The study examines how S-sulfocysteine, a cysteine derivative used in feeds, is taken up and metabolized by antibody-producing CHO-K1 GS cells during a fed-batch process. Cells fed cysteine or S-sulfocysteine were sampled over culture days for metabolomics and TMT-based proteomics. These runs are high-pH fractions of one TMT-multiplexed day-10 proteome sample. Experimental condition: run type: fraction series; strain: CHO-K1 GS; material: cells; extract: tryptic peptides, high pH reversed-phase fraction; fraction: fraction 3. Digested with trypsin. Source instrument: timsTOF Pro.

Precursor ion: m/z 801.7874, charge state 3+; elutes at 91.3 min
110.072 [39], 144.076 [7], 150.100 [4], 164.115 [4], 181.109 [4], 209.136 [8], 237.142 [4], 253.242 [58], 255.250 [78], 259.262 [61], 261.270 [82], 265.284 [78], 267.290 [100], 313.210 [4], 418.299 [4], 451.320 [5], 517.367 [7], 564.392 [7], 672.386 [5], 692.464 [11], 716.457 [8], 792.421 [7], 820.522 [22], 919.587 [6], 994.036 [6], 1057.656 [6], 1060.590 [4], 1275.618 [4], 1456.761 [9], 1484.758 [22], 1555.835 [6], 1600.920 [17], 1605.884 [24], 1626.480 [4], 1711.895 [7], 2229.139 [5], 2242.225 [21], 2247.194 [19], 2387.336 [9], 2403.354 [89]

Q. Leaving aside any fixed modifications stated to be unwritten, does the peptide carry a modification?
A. Yes, it is modified: a TMTpro tag on the N-terminus and a TMTpro tag on K16.

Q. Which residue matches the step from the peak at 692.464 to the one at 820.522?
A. The two peaks differ by 128.058; this matches glutamine (Q), residue mass 128.059.

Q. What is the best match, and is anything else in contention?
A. (tmtpro)-IVQASQESEAHVQQLK(tmtpro)
P(correct): 0.99

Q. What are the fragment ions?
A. 2403.354: p | 110.072: imm. H | 1484.758: b11 | 820.522: y4 | 692.464: y3 | 716.457: b4 | 517.367: b2 | 792.421: b12^2 | 1711.895: b13 | 919.587: y5 | 451.320: y1 | 672.386: y9^2 | 1060.590: b7 | 418.299: b1